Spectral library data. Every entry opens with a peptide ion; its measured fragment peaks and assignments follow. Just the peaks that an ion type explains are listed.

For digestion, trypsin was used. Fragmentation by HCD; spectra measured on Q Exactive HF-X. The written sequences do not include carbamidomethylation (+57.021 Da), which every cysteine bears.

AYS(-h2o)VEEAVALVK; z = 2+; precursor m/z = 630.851
102.057/5 [imm. E]
129.104/24 [y1-H2O]
130.088/19 [y1-NH3]
136.078/100 [imm. Y]
141.104/78 [int(S(-h2o)V-CO)]
147.115/42 [y1]
169.100/23 [int(S(-h2o)V)]
201.126/5 [int(VE-CO)]
207.116/38 [a2]
229.122/7 [int(VE)]
235.111/18 [b2]
246.185/31 [y2]
280.134/6 [int(S(-h2o)VE-H2O)]
284.200/5 [int(VAL)]
298.144/20 [int(S(-h2o)VE)]
304.133/16 [b3]
330.134/5 [int(EEA)]
332.165/6 [int(YS(-h2o)V)]
355.237/5 [int(AVAL)]
359.270/19 [y3]
371.198/4 [int(EAVA)]
375.208/53 [a4]
403.203/10 [b4]
427.188/8 [int(S(-h2o)VEE)]
430.308/36 [y4]
513.803/14 [y10^2]
529.378/17 [y5]
532.248/5 [b5]
595.331/15 [y11^2]
600.417/29 [y6]
661.293/4 [b6]
711.450/7 [y7-H2O]
729.461/42 [y7]
732.328/5 [b7]
831.400/9 [b8]
840.495/22 [y8-H2O]
858.505/70 [y8]
902.438/11 [b9]
957.575/8 [y9]
1026.597/14 [y10]
Confidence in the match: 90%

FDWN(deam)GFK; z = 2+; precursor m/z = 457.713
120.083/100 [imm. F]
129.104/8 [y1-H2O]
130.088/4 [y1-NH3]
147.115/11 [y1]
159.094/13 [imm. W]
235.111/15 [a2]
263.106/8 [b2]
294.185/5 [y2]
351.207/14 [y3]
466.236/20 [y4]
635.291/3 [y5-NH3]
652.318/20 [y5]
749.332/3 [y6-H2O]
767.346/16 [y6]
Confidence in the match: 99%

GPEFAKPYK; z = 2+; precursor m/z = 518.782
102.057/9 [imm. E]
120.083/34 [imm. F]
127.089/100 [a2]
129.104/71 [y1-H2O]
130.088/29 [y1-NH3]
136.078/16 [imm. Y]
147.115/61 [y1]
155.084/87 [b2]
199.111/8 [int(PE-CO)]
200.143/10 [int(AK)]
227.106/15 [int(PE)]
233.131/8 [int(PY-CO)]
256.133/15 [a3]
261.127/12 [int(PY)]
266.117/9 [b3-H2O]
277.121/7 [int(EF)]
284.128/49 [b3]
310.181/13 [y2]
374.176/5 [int(PEF)]
389.224/14 [y3-H2O]
403.206/11 [a4]
407.234/87 [y3]
431.202/9 [b4]
432.741/12 [y7-H2O^2]
474.242/8 [a5]
490.273/29 [y8^2]
502.233/23 [b5]
535.332/18 [y4]
606.370/36 [y5]
753.439/56 [y6]
864.474/19 [y7-H2O]
882.484/45 [y7]
890.453/7 [b8]
Confidence in the match: 99%